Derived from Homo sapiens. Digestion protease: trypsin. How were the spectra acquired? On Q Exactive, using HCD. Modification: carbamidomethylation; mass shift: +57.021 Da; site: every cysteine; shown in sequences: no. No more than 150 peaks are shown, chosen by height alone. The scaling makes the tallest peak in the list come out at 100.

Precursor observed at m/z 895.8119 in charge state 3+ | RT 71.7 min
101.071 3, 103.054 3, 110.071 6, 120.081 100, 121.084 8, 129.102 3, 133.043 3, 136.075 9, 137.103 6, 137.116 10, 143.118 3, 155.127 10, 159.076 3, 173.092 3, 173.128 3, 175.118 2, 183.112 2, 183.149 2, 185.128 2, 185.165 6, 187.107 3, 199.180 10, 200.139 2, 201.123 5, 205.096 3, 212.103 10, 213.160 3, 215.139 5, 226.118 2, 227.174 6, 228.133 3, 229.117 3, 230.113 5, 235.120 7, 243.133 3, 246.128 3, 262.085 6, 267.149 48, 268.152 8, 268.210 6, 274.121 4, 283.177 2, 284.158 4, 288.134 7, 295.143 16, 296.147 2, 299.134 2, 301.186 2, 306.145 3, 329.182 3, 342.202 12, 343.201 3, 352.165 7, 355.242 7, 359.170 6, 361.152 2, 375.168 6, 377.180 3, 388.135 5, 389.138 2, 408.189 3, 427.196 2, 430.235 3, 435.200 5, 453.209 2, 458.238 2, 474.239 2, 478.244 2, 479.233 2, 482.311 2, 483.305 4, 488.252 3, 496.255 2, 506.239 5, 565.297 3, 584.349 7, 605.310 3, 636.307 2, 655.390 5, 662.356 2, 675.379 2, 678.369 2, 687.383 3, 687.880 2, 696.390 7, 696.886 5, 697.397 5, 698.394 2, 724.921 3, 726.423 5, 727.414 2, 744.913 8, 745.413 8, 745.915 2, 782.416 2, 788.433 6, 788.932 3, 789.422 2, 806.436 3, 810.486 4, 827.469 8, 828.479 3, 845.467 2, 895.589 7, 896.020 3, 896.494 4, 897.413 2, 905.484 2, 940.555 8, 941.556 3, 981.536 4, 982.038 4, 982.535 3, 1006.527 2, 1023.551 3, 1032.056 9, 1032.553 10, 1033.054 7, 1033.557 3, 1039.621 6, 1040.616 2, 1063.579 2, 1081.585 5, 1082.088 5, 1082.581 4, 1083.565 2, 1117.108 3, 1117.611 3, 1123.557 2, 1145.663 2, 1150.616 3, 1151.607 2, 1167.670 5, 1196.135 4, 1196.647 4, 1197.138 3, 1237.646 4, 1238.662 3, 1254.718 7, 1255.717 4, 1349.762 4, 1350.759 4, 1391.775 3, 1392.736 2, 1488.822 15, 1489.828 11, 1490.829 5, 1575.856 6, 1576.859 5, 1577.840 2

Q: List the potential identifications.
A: FFGTAVTCLLSPHSQVLTAATQSLK(+8.01)
Match confidence: 0.99

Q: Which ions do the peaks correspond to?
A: 155.127: y1 +K(+8.01), 268.210: y2 +L, 355.242: y3 +S, 483.305: y4 +Q, 584.349: y5 +T, 655.390: y6 +A, 726.423: y7 +A, 827.469: y8 +T, 940.555: y9 +L, 1039.621: y10 +V, 1167.670: y11 +Q, 1254.718: y12 +S, 1391.775: y13 +H, 696.390: y13++, 1488.822: y14 +P, 744.913: y14++, 1575.856: y15 +S, 788.433: y15++, 981.536: y18++ +CLL, 1032.056: y19++ +T, 1081.585: y20++ +V, 1117.108: y21++ +A, 1196.135: y23++ +GT, 295.143: b2 +FF, 352.165: b3 +G, 453.209: b4 +T, 137.116: y1-H2O, 687.383: y13-H2O++, 1023.551: y19-NH3++, 435.200: b4-H2O, 506.239: b5-H2O, 605.310: b6-H2O, 267.149: a2, 159.076: int GT, 173.092: int TA, 173.128: int VT-CO, 183.112: int VT-H2O, 185.165: int VL-CO, 199.180: int LL-CO, 200.139: int QV-CO, 201.123: int VT, 205.096: int FG, 212.103: int TQ-H2O, 213.160: int VL, 215.139: int LT, 227.174: int LL, 228.133: int QV, 230.113: int TQ, 235.120: int PH, 246.128: int CL-CO, 262.085: int TC, 274.121: int CL, 288.134: int FGT-H2O, 306.145: int FGT, 329.182: int QSL, 361.152: int VTC, 375.168: int TCL, 377.180: int FGTA, 474.239: int VTCL, 488.252: int TCLL, 101.071: imm Q, 110.071: imm H, 120.081: imm F, 133.043: imm C(cam), 121.084: imm F isotope, 268.152: a2 isotope, 296.147: b2 isotope, 687.880: y13-H2O++ isotope, 696.886: y13++ isotope, 745.413: y14++ isotope, 745.915: y14++ 2nd isotope, 788.932: y15++ isotope, 828.479: y8 isotope, 941.556: y9 isotope, 982.038: y18++ isotope, 982.535: y18++ 2nd isotope, 1032.553: y19++ isotope, 1033.054: y19++ 2nd isotope, 1033.557: y19++ 3rd isotope, 1040.616: y10 isotope, 1082.088: y20++ isotope, 1082.581: y20++ 2nd isotope, 1117.611: y21++ isotope, 1196.647: y23++ isotope, 1255.717: y12 isotope, 1489.828: y14 isotope, 1490.829: y14 2nd isotope, 1576.859: y15 isotope